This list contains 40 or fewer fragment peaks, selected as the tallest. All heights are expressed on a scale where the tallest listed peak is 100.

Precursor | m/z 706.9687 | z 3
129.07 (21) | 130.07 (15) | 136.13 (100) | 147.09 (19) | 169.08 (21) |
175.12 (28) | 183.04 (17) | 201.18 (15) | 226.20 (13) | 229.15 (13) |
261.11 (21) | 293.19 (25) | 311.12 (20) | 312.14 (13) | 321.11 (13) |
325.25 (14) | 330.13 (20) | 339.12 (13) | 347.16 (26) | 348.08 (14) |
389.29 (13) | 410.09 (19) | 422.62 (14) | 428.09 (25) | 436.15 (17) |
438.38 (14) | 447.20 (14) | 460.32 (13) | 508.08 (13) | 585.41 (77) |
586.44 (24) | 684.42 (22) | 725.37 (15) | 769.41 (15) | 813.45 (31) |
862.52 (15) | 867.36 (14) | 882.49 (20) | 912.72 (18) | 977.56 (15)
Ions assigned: none
Proposed peptides: not identified
Precursor neutral mass: 2117.884 Da

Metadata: The sample analysed here came from Mus musculus. The instrument was Orbitrap Fusion Lumos. Fragment m/z values are accurate only to about 0.5.